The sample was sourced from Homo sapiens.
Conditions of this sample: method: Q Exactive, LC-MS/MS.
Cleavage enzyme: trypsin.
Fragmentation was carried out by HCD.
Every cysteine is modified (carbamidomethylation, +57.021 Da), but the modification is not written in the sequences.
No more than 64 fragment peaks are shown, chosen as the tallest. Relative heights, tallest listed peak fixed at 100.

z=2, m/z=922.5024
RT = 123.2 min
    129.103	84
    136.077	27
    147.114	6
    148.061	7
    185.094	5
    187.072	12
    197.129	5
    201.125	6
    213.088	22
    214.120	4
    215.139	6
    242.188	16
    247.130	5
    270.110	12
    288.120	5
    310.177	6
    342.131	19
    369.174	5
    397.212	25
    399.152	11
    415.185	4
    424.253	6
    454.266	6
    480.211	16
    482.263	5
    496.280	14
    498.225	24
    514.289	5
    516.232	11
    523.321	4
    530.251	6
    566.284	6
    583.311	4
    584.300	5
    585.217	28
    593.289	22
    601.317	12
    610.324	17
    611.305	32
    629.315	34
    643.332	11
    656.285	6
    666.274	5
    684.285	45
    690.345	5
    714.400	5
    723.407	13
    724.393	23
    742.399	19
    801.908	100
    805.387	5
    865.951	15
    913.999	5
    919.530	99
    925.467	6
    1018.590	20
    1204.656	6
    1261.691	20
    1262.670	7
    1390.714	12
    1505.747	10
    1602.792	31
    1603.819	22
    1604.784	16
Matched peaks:
147.11	y1 +K
310.18	y2 +Y
397.21	y3 +S
496.28	y4 +V
610.32	y5 +N
723.41	y6 +L
919.53	y8 +PV
1018.59	y9 +V
1204.66	y11 +GE
1261.69	y12 +G
1390.71	y13 +E
1505.75	y14 +D
1602.79	y15 +P
801.91	y15^2
865.95	y16^2 +K
242.19	b2 +LK
454.27	b4 +PD
583.31	b5 +E
925.47	b9
724.39	b14^2
129.10	y1-H2O
593.29	y5-NH3
566.28	b5-NH3
185.09	PD-CO internal
187.07	EG internal
197.13	VP internal
213.09	PD internal
214.12	NV internal
342.13	PDE internal
399.15	PDEG internal
585.22	PDEGGE internal
136.08	imm. Y
Putative IDs:
#1 LKPDEGGEVPVLNVSYK: 0.99
Formula: C83H134N20O27 | Error: +9.5 ppm | Intensity explained: 66% | Protein: ATP-binding cassette sub-family E member 1 (ABCE1, P61221) | Taxon: Homo sapiens | Order not shown by the fragments: G7-E8, P10-V11